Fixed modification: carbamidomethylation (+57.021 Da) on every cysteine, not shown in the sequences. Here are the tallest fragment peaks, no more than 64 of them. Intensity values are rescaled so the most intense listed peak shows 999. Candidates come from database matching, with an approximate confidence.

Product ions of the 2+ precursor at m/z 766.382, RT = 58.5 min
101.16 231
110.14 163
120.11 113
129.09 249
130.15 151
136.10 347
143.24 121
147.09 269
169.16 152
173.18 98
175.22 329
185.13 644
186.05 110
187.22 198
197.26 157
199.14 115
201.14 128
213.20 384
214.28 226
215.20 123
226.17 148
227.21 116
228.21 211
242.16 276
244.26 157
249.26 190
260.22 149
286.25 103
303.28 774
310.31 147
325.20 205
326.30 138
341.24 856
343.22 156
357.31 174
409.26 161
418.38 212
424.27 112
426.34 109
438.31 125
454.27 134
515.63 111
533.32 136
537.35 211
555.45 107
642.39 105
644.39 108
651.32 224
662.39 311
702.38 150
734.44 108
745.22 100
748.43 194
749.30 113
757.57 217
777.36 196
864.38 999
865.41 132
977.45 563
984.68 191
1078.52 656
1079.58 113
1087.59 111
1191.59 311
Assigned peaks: 175.22: y1; 185.13: a2; 213.20: b2; 303.28: y2; 341.24: b3; 418.38: y3; 426.34: a4; 454.27: b4; 533.32: y4; 537.35: b5-H2O; 555.45: b5; 662.39: y5; 757.57: precursor-H2O^2; 777.36: y6; 864.38: y7; 865.41: y7 iso1; 977.45: y8; 1078.52: y9; 1079.58: y9 iso1; 1191.59: y10
Putative peptide: LVQLTISDEDDQR - 0.99
Molecular formula: C63H106N18O26 | Bonds covered: 11 of 12 | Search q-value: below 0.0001 | Stretches of unproven order: L1-V2

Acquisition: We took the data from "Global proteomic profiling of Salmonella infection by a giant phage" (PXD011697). Conditions of this sample: organism: Salmonella enterica serovar Typhimurium; material: cells; medium: M9CA medium with glucose. The peptides result from digestion with trypsin. The mass spectrometer was Orbitrap Fusion Lumos. Fragments were measured at unit resolution, so match them within 0.5 m/z.